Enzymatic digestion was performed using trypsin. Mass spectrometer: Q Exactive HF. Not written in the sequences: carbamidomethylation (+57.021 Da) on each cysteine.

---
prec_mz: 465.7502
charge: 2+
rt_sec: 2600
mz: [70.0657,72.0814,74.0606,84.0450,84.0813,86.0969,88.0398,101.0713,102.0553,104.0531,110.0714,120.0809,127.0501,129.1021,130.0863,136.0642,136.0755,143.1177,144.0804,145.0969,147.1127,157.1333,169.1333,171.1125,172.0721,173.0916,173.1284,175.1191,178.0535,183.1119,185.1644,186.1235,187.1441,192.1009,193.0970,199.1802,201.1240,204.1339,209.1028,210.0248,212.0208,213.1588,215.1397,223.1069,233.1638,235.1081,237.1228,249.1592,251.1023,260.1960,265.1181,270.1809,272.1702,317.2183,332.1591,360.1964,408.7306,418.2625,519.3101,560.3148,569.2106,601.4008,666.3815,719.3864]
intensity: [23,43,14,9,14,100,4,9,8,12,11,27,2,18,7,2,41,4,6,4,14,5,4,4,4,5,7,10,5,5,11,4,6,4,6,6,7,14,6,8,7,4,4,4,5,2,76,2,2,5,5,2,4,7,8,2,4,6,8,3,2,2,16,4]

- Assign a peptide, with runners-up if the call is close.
  TYFTTLGK
Certainty: almost certain, 99%

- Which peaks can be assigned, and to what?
  a1	74.0606
immonium K-NH3	84.0813
immonium L/I	86.0969
immonium F	120.0809
y1-H2O	129.1021
y1-NH3	130.0863
immonium Y	136.0755
int. LG-CO	143.1177
y1	147.1127
int. LG	171.1125
y2-H2O	186.1235
int. TL-CO	187.1441
y4-NH3^2+	201.1240
y2	204.1339
int. TL	215.1397
a2	237.1228
b2	265.1181
y3	317.2183
y4	418.2625
y5	519.3101
y6	666.3815

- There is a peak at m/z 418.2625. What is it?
  m/z 418.2625 is assigned as y4, that is, the last 4 residues (TLGK), charge 1+.

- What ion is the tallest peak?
  The peak at m/z 86.0969 comes from immonium L/I, that is, the immonium ion of leucine or isoleucine.

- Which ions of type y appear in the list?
  y1, y2, y3, y4, y5 and y6.